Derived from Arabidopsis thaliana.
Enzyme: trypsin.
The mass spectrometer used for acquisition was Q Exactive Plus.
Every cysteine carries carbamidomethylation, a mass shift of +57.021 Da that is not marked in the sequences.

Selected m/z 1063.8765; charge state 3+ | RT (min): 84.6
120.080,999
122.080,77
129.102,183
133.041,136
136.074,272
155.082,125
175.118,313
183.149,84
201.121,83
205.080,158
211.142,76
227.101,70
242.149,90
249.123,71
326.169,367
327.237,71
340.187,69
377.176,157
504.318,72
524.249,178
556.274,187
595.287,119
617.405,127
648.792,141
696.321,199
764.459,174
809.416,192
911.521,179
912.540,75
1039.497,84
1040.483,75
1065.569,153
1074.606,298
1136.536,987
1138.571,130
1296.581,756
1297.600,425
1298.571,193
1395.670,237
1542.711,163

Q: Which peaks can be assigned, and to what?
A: imm(F) (120.080) | imm(C(cam)) (133.041) | imm(Y) (136.074) | y_1+ (175.118) | int. PL-CO (183.149) | int. PL (211.142) | int. FT (249.123) | int. PLD (326.169) | y_3+ (377.176) | b_4+ (504.318) | y_4+ (524.249) | y_5+ (595.287) | b_5+ (617.405) | y_11++ (648.792) | y_6+ (696.321) | b_6+ (764.459) | y_7+ (809.416) | b_7+ (911.521) | y_9+ (1039.497) | b_8+ (1074.606) | y_10+ (1136.536) | y_11+ (1296.581) | y_12+ (1395.670) | y_13+ (1542.711)

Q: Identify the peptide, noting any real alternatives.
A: KYVILFFYPLDFTFVCPTEITAFSDR 99%

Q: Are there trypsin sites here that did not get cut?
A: The peptide has 1, after K1.